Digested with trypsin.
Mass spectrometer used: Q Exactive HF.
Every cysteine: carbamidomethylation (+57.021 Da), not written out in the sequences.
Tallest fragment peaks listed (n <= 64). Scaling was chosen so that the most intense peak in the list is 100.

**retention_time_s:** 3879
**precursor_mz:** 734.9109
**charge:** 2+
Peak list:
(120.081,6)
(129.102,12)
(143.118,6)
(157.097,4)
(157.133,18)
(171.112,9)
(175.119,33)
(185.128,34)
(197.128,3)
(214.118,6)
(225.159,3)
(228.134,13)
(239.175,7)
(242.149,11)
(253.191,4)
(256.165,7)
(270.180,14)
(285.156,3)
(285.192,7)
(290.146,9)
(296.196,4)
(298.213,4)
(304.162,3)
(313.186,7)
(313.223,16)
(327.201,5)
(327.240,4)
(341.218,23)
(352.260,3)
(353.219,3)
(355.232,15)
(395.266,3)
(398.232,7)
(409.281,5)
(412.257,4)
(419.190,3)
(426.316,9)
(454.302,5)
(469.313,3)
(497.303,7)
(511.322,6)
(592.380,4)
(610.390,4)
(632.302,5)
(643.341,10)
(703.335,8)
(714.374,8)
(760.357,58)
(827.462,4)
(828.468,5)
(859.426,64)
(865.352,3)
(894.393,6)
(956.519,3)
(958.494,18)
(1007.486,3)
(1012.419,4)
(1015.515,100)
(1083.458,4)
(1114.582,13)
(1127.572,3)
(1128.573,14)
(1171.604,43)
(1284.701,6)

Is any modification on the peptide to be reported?
No modifications to list.

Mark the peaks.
{"175.119": "y1 +R", "290.146": "y2 +D", "419.190": "y3 +E", "632.302": "y5 +NV", "703.335": "y6 +A", "760.357": "y7 +G", "859.426": "y8 +V", "958.494": "y9 +V", "1015.515": "y10 +G", "1114.582": "y11 +V", "1171.604": "y12 +G", "185.128": "b2 +LA", "298.213": "b3 +I", "355.232": "b4 +G", "454.302": "b5 +V", "511.322": "b6 +G", "610.390": "b7 +V", "592.380": "b7-18", "157.133": "a2", "327.240": "a4", "129.102": "GV-28 internal", "143.118": "IG-28 internal", "157.097": "GV internal", "171.112": "IG internal", "214.118": "NV internal", "228.134": "VGA internal", "242.149": "AIG internal", "256.165": "VGV internal", "270.180": "IGV internal", "285.156": "ANV internal", "313.186": "GVGV internal", "327.201": "IGVG internal", "341.218": "AIGV internal"}

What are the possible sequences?
LAIGVGVVGANVEDR
Posterior probability: 0.99
Close rivals: nothing close
Further peaks fit a co-eluting peptide: HAEVVNDEIIAFESEDTER, charge 3, m/z 735.01; its peaks: y2 304.162, y7 865.352, b8 894.393, y8 1012.419, y9 1083.458